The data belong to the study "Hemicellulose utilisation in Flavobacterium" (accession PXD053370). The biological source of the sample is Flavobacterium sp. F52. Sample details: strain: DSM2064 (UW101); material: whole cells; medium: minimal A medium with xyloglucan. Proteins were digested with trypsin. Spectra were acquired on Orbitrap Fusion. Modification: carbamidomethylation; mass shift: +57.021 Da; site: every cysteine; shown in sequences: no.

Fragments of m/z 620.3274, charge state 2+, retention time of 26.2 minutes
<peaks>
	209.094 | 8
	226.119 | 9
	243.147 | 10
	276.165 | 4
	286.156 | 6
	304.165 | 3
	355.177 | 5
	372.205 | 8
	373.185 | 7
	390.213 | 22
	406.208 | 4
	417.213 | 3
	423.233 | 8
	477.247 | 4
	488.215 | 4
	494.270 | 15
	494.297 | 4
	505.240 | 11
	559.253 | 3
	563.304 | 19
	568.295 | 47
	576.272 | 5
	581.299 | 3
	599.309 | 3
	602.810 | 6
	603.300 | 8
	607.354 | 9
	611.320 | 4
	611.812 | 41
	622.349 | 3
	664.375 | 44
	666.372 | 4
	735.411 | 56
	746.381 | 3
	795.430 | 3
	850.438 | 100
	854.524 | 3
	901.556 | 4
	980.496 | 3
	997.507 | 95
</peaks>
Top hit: NKFDAGLAFTR (confident)
PTMs: none | Error: -0.4 ppm | Intensity explained: 81% | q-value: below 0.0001
What each peak is:
276.165 y2
423.233 y3
494.270 y4
607.354 y5
664.375 y6
735.411 y7
850.438 y8
997.507 y9
563.304 y10(2+)
243.147 b2
390.213 b3
505.240 b4
576.272 b5
746.381 b7
406.208 y3-NH3
477.247 y4-NH3
417.213 y8-NH3(2+)
226.119 b2-NH3
372.205 b3-H2O
373.185 b3-NH3
488.215 b4-NH3
559.253 b5-NH3
611.320 precursor-H2O(2+)
611.812 precursor-NH3(2+)